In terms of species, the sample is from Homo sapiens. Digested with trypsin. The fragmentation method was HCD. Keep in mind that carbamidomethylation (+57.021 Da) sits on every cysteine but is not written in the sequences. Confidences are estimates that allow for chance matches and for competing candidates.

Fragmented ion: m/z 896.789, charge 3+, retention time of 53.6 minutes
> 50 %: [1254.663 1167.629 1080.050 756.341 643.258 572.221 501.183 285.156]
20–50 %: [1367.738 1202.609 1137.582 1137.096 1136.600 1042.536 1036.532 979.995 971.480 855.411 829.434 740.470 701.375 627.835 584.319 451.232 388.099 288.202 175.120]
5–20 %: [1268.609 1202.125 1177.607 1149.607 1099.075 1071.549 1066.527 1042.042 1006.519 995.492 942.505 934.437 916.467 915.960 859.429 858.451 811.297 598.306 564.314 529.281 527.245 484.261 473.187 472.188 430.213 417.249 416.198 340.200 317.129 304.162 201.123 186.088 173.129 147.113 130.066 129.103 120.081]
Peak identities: y1 +R 175.120 | y2 +E 304.162 | y3 +F 451.232 | y4 +I 564.314 | y5 +H 701.375 | y6 +Q 829.434 | y9 +PQL 1167.629 | y9 2+ 584.319 | y10 +S 1254.663 | y10 2+ 627.835 | y11 +I 1367.738 | y14 2+ +NSF 858.451 | y15 2+ +D 915.960 | y16 2+ +Q 979.995 | y17 2+ +I 1036.532 | y18 2+ +S 1080.050 | y19 2+ +L 1136.600 | y20 2+ +M 1202.125 | b3 +VGQ 285.156 | b4 +M 416.198 | b5 +L 529.281 | y16-NH3 2+ 971.480 | b6-H2O 598.306 | a2 129.103 | LS-CO internal 173.129 | GQ internal 186.088 | LS internal 201.123 | GQM internal 317.129 | GQML internal 430.213 | immonium F 120.081 | y15 2+ M+1 916.467 | y19 2+ M+1 1137.096
Best match: VGQMLSIQDNSFISPQLQHIFER via the M+1 peak (prob. 90%)
PTMs: none; Formula: C119H187N33O36S; Theoretical neutral mass: 2686.3537 Da; Cleavages seen: 16 of 22; Protein's organism: Homo sapiens; Measured neutral mass: 2687.345 Da (M+1 peak); Stretches of unproven order: V1-Q3, N10-F12, P15-L17